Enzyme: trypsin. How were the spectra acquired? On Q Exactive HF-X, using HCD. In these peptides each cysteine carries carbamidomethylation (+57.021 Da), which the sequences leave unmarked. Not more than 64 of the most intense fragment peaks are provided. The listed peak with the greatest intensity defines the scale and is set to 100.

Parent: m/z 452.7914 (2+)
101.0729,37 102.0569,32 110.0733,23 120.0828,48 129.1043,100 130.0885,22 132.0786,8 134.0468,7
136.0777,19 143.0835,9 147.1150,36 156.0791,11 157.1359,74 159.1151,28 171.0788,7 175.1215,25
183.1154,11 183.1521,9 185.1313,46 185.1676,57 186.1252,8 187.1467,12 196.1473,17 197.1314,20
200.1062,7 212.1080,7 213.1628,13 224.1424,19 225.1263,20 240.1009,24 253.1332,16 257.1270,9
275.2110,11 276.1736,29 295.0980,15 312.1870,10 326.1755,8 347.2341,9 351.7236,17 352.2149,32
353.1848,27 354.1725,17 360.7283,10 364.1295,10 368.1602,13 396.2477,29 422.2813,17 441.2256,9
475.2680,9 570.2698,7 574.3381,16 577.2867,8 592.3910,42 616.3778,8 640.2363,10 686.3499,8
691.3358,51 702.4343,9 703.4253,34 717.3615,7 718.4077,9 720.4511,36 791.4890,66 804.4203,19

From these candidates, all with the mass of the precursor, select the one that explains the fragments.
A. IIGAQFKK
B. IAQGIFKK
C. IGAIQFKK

B, IAQGIFKK.

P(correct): 99%
Peak identities: 101.07 (imm(Q)), 120.08 (imm(F)), 129.10 (y1-18), 130.09 (y1-17), 147.12 (y1), 157.14 (a2), 185.13 (b2), 257.13 (int(AQG)), 275.21 (y2), 352.21 (y6-17(2+)), 353.18 (b4-17), 360.73 (y6(2+)), 396.25 (y7(2+)), 422.28 (y3), 592.39 (y5), 703.43 (y6-17), 720.45 (y6), 791.49 (y7)